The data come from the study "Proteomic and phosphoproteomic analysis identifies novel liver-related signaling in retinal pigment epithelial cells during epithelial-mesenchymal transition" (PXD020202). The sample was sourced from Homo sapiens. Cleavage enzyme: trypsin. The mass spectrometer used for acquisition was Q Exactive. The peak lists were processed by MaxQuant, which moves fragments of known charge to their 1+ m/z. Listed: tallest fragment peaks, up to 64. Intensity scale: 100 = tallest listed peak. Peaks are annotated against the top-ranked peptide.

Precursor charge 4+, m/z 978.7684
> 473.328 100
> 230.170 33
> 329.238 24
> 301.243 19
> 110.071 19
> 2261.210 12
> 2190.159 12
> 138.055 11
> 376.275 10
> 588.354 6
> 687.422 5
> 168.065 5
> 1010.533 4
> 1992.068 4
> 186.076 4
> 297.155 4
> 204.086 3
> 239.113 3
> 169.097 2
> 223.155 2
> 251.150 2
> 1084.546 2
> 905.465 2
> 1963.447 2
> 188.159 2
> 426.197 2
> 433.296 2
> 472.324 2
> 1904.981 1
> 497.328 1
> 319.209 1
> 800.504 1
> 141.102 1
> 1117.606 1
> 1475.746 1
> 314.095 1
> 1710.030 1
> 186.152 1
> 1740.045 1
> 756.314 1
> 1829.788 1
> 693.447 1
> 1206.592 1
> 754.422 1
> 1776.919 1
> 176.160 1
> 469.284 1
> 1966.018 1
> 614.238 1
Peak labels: 110.071 = Imm-H, 141.102 = internal-PA-CO, 169.097 = internal-PA, 223.155 = internal-HL-CO, 230.170 = tag ion, 239.113 = internal-TH, 251.150 = internal-HL, 297.155 = internal-PAQ, 301.243 = a1, 329.238 = b1, 376.275 = y1, 426.197 = internal-PAQE, 469.284 = y6++, 473.328 = y2, 497.328 = b3, 588.354 = y3, 614.238 = internal-PANSED, 687.422 = y4, 754.422 = b5, 800.504 = y5, 905.465 = b16++, 1010.533 = b18++, 1084.546 = b8, 2190.159 = b20, 2261.210 = b21
Best match: (tmt)-VPAQESQDVSGSRPAAPLIGAPANSEDTHLVDPK(tmt)
Estimated probability: 0.90
Competing matches: nothing close
Modified residues: a TMT 6/10/11-plex tag on the N-terminus and a TMT 6/10/11-plex tag on K34 | Molecular formula: C163[13C]8H277N45[15N]2O57 | Mass error: +0.4 ppm | Source protein: Cyclin-dependent kinase inhibitor 1B (CDKN1B, P46527) | Location: 101-134 | Taxon: Homo sapiens | Residues whose order the peaks leave open: P2-A3, Q4-E5, S6-D8, V9-A16, P17-L18, I19-G20, P22-T28